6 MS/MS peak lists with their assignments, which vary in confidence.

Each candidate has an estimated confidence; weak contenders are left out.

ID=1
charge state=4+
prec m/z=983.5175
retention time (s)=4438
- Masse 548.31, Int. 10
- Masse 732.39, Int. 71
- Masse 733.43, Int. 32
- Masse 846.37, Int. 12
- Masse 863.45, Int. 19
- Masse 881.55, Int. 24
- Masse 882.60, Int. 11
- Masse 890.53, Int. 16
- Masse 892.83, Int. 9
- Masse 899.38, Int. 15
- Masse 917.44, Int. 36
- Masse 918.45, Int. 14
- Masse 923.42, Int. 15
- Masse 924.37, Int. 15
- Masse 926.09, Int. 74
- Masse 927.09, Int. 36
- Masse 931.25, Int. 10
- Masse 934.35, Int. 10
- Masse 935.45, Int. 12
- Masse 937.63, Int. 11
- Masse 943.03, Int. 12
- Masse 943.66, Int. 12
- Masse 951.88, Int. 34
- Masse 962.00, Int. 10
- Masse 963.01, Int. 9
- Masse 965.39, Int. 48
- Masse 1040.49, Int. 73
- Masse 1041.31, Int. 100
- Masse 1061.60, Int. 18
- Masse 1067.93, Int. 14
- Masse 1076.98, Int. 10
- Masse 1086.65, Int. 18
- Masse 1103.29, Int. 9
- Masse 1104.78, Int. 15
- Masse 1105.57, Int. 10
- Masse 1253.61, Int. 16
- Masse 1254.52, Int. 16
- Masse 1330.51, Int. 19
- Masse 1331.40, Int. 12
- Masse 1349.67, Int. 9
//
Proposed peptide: [TMTpro]-AEPMLAPAPAPAEATGAPGEAPAPAAELGESAPSPK[TMTpro] isolated at M+1 - 0.90
PTMs: a TMTpro tag on the N-terminus and a TMTpro tag on K36
Formula: C161[13C]14H279N39[15N]4O56S
Monoisotopic mass: 3929.0378 Da
Backbone bonds with an ion: 9 of 35
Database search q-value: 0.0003
Matched peaks: y2 = 548.31, y4 = 732.39, y4 isotope = 733.43, b5 = 846.37, y15^2 = 863.45, y6 = 890.53, b6-H2O or y16^2 = 899.38, b6 = 917.44, b6 isotope = 918.45, b17^2 = 926.09, b18-H2O^2 = 965.39, y19^2 = 1040.49, b21^2 = 1103.29, y21^2 = 1104.78, b10 = 1253.61

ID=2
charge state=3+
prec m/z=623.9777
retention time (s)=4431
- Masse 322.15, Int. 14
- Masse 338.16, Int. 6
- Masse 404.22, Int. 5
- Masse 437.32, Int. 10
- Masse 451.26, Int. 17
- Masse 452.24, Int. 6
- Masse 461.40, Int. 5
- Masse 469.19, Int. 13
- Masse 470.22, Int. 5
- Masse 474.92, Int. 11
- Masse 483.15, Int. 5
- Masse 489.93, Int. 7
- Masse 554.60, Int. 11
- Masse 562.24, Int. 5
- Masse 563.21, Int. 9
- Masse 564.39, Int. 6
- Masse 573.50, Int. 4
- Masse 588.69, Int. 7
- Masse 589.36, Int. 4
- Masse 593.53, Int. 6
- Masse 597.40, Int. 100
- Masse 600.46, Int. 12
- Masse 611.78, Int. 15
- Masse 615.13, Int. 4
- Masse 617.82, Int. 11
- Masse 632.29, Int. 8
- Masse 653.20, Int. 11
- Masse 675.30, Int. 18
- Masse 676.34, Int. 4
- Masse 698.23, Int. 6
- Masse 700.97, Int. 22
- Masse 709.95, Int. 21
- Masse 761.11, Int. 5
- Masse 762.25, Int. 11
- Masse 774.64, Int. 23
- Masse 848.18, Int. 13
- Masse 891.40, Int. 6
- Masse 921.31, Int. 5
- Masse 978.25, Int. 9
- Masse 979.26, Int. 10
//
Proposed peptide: [TMTpro]-VTGLSEGC[Carbamidomethyl]EYFFR isolated at M+1 - 0.99
PTMs: a TMTpro tag on the N-terminus and carbamidomethylation on C8
Formula: C78[13C]7H126N18[15N]2O25S
Monoisotopic mass: 1867.9099 Da
Backbone bonds with an ion: 11 of 12
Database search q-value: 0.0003
Matched peaks: y2 = 322.15, b1 = 404.22, b6-H2O^2 = 437.32, y3-H2O = 451.26, y3-H2O isotope = 452.24, y6^2 = 461.40, y3 = 469.19, y3 isotope = 470.22, b7^2 = 474.92, y7^2 = 489.93, b8^2 or y8^2 = 554.60, b3 = 562.24, y9-H2O^2 = 588.69, y9^2 = 597.40, y4-NH3 = 615.13, parent-H2O^3 = 617.82, y4 = 632.29, b4 = 675.30, b4 isotope = 676.34, b10^2 = 700.97, y5 = 761.11, b5 = 762.25, b11^2 = 774.64, b12^2 = 848.18, b6 = 891.40, y6 = 921.31, y7 = 978.25

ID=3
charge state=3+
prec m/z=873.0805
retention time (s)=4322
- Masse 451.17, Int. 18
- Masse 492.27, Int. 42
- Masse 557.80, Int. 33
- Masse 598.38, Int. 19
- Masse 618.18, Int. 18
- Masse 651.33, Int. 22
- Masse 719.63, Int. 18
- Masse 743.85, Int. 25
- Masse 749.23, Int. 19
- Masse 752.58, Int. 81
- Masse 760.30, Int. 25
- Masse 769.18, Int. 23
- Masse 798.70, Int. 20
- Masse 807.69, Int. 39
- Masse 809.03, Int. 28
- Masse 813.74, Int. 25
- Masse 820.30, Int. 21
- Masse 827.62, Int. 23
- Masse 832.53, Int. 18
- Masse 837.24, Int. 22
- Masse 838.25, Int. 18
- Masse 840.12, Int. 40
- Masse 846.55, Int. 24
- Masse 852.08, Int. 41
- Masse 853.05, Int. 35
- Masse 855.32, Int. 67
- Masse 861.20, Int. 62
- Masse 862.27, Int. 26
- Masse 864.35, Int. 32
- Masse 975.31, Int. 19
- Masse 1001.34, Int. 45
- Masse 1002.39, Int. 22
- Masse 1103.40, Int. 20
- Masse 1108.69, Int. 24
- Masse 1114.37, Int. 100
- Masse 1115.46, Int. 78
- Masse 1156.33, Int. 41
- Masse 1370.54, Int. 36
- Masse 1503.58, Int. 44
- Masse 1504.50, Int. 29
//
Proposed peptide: [TMTpro]-N[Deamidated]DYATMLPDSTEIDQDTINR - 0.80
Matched peaks: b7^2 = 557.80, y5 = 618.18, b11-H2O^2 or b11-NH3^2 = 749.23, y13^2 = 752.58, b4 = 769.18, y14^2 = 809.03, y7 = 861.20, y7 isotope = 862.27, b6 = 1001.34, b6 isotope = 1002.39, y9 = 1103.40, b17^2 = 1108.69, b7 = 1114.37, b7 isotope = 1115.46, y13 = 1503.58, y13 isotope = 1504.50

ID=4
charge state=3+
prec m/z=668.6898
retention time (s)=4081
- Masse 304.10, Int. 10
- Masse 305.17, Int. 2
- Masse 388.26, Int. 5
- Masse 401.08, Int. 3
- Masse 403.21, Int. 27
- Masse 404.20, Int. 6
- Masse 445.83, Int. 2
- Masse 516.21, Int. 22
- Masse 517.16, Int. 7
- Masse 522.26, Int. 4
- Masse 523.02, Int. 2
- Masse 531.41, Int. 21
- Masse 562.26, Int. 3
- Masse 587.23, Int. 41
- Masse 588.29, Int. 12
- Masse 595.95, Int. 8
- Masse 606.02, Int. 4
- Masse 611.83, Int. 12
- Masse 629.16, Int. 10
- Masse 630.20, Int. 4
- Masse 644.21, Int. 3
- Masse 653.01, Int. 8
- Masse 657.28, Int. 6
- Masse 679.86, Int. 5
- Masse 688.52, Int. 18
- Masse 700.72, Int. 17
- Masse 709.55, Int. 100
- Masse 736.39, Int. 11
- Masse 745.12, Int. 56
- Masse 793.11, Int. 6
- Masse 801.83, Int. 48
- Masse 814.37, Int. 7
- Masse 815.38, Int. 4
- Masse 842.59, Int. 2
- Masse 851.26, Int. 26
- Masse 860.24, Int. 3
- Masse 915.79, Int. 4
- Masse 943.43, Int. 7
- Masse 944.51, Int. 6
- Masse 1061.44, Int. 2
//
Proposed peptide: [TMTpro]-ANDDLK[Succinyl]ENIAIVER - 0.90
PTMs: a TMTpro tag on the N-terminus and succinylation on K6
Formula: C79[13C]7H143N21[15N]2O31
Monoisotopic mass: 2003.0496 Da
Precursor mass error: -1.0 ppm
Backbone bonds with an ion: 7 of 13
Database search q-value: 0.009
Matched peaks: y2 = 304.10, y3 = 403.21, y3 isotope = 404.20, y4 = 516.21, y4 isotope = 517.16, b6^2 = 531.41, y5 = 587.23, y5 isotope = 588.29, b7^2 = 595.95, b8^2 = 653.01, b9^2 = 709.55, b10^2 = 745.12, b11^2 = 801.83, y7 = 814.37, b12^2 = 851.26, y8 = 943.43, b6 = 1061.44

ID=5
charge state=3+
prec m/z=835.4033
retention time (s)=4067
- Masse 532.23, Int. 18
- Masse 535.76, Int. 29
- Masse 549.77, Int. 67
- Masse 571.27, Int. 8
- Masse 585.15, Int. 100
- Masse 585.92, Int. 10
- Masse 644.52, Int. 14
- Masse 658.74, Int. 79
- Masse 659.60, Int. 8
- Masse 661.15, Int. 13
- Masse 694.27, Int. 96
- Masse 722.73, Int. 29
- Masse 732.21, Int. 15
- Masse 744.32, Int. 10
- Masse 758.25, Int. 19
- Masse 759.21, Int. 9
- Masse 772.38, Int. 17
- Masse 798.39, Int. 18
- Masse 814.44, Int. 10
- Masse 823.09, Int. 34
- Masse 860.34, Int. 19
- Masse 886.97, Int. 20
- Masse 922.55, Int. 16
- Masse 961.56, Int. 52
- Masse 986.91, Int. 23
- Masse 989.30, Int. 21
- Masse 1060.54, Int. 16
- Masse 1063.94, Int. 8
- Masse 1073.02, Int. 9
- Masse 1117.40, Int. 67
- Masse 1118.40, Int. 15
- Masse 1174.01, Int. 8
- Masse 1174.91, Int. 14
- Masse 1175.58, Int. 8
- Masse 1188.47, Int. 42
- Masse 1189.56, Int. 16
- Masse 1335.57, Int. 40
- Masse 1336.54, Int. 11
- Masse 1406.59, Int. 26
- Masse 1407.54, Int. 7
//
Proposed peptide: [TMTpro]-VSC[Carbamidomethyl]FYHAFAGAEQAETAANR - 0.99
PTMs: a TMTpro tag on the N-terminus and carbamidomethylation on C3
Formula: C103[13C]7H163N29[15N]2O34S
Monoisotopic mass: 2503.1875 Da
Precursor mass error: +0.2 ppm
Backbone bonds with an ion: 13 of 19
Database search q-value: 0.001
Matched peaks: y5 = 532.23, b6^2 = 549.77, b7^2 = 585.15, b8^2 = 658.74, y6 = 661.15, b9^2 = 694.27, b10^2 = 722.73, y7 = 732.21, b11^2 = 758.25, y15^2 = 772.38, b4 = 798.39, b12^2 = 823.09, y8 = 860.34, b13^2 = 886.97, b14^2 = 922.55, b5 = 961.56, b15^2 = 986.91, y9 = 989.30, y10 = 1060.54, b17-H2O^2 = 1063.94, b17^2 = 1073.02, y11 = 1117.40, y11 isotope = 1118.40, y12 = 1188.47, y12 isotope = 1189.56, y13 = 1335.57, y13 isotope = 1336.54, y14 = 1406.59, y14 isotope = 1407.54

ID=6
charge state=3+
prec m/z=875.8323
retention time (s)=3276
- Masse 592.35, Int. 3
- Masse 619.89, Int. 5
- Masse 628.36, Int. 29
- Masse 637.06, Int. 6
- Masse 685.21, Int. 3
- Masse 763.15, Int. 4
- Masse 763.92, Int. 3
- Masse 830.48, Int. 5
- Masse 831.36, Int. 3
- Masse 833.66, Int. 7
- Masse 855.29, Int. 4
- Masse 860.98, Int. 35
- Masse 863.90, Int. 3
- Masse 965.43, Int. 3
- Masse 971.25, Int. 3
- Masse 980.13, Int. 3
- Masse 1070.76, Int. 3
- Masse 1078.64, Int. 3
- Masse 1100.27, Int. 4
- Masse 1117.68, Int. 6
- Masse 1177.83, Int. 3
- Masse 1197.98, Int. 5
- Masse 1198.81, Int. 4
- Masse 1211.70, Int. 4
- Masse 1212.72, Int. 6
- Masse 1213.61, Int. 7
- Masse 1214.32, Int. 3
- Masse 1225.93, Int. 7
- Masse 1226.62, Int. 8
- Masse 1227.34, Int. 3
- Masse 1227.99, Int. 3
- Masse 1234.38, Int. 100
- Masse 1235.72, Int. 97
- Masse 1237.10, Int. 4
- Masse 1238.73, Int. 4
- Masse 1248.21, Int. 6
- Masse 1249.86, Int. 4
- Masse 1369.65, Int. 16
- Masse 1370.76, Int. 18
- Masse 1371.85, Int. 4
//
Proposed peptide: [TMTpro]-SSILQHERPPPLPTTPTPVPR isolated at M+1 - 0.90
PTMs: a TMTpro tag on the N-terminus
Formula: C112[13C]7H195N31[15N]2O33
Monoisotopic mass: 2623.4771 Da
Backbone bonds with an ion: 8 of 20
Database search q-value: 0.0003
Matched peaks: b3 = 592.35, b8^2 or y12-NH3^2 = 628.36, y12^2 = 637.06, b12^2 = 830.48, b5 = 833.66, y9 = 965.43, b15^2 = 980.13, y10 = 1078.64, b20^2 = 1225.93, b8-NH3 = 1238.73, y13 = 1369.65

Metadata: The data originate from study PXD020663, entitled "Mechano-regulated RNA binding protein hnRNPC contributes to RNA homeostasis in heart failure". Sample origin: Homo sapiens. Digestion enzyme: trypsin. How were the spectra acquired? On Orbitrap Fusion Lumos, using CID. MS2 resolution: low (0.5 m/z tolerance).